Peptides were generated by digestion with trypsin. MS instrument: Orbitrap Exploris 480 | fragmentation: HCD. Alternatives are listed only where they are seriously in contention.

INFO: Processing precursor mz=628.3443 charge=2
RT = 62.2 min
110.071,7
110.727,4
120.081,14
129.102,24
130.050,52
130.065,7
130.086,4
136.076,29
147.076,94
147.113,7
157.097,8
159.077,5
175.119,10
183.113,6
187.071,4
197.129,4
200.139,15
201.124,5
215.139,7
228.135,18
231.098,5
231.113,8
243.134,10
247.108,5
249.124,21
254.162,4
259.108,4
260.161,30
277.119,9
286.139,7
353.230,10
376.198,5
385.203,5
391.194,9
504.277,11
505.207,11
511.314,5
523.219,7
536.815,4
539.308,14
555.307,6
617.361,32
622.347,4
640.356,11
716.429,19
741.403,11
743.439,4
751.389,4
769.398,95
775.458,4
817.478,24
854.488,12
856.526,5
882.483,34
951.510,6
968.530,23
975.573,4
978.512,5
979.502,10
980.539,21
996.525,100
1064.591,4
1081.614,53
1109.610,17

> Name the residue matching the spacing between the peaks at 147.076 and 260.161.
A gap of 113.085 fits leucine or isoleucine (L/I), residue mass 113.084.

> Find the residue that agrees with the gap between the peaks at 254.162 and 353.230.
Taking the difference yields 99.068, in agreement with valine (V), residue mass 99.068.

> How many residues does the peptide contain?
Residues: 10.

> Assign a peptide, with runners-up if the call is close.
{"RPVWTEINLQ": 0.99}

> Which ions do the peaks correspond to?
y1-NH3 130.050, y1 147.076, internal PV 197.129, internal IN-CO 200.139, internal IN 228.135, internal TE 231.098, y2-NH3 243.134, b2 254.162, y2 260.161, b3 353.230, b6-H2O 2+ 376.198, b6 2+ 385.203, a4 511.314, b4 539.308, b9 2+ 555.307, b5-H2O 622.347, b5 640.356, a6 741.403, b6-H2O 751.389, b6 769.398, a7 854.488, b7 882.483, a8 968.530, b8-H2O 978.512, b8-NH3 979.502, b8 996.525, a9 1081.614, b9 1109.610

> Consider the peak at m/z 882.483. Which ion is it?
It is b7 at m/z 882.483: the first 7 residues (RPVWTEI), charge 1+.

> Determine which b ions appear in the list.
b2, b3, b4, b5, b6, b7, b8 and b9.